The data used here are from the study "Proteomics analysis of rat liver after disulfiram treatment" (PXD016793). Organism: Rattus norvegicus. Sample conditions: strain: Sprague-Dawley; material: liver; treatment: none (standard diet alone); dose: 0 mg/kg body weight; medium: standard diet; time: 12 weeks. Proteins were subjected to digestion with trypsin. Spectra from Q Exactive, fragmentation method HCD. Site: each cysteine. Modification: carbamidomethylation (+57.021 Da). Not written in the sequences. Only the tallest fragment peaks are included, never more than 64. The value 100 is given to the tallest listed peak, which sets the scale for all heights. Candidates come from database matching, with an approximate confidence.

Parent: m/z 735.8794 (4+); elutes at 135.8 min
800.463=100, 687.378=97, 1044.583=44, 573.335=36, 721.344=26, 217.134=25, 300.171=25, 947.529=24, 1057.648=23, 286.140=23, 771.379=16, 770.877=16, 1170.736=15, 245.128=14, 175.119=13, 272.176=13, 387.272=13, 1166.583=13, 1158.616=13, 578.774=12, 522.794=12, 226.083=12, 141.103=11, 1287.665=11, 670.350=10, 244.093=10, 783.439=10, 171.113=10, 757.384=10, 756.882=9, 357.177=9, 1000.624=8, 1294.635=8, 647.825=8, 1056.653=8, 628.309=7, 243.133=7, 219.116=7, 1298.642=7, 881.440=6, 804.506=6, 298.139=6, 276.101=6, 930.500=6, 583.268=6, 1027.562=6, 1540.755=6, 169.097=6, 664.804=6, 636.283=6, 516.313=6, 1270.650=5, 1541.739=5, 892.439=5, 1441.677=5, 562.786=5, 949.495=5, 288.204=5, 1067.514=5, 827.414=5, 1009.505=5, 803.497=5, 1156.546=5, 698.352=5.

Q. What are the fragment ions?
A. 800.463 -> y7+; 687.378 -> y6+; 1044.583 -> y9+; 573.335 -> y5+; 721.344 -> b13++; 217.134 -> int. PF-CO; 947.529 -> y8+; 286.140 -> b3+; 771.379 -> b14++ 13C; 770.877 -> b14++; 245.128 -> int. PF; 175.119 -> y1+; 387.272 -> y3+; 1166.583 -> b11+; 1158.616 -> y10+; 522.794 -> y9++; 226.083 -> int. EN-H2O; 141.103 -> int. PA-CO; 1287.665 -> y11+; 670.350 -> y6-NH3+; 244.093 -> int. EN; 783.439 -> y7-NH3+; 171.113 -> b2+; 357.177 -> int. IEN; 1294.635 -> b12+; 647.825 -> b12++; 243.133 -> int. IE; 298.139 -> int. PAE; 276.101 -> int. QM(ox); 930.500 -> y8-NH3+; 583.268 -> b6+; 1027.562 -> y9-NH3+; 1540.755 -> b14+; 169.097 -> int. PA; 516.313 -> y4+; 1270.650 -> y11-NH3+; 1441.677 -> b13+; 288.204 -> y2+; 1067.514 -> b10+; 827.414 -> b15++

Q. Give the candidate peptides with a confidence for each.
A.
#1 LGDPAEYAHLVQM(ox)VIENPFLNGEVIR	very high, 99%

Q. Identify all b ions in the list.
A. b2, b3, b6, b10, b11, b12, b13, b14 and b15.

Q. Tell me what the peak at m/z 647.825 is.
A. You are looking at b12++ at m/z 647.825, which corresponds to the first 12 residues (LGDPAEYAHLVQ), charge 2+.

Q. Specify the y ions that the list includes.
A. y1, y2, y3, y4, y5, y6, y7, y8, y9, y10 and y11.

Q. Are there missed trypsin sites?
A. No missed cleavages.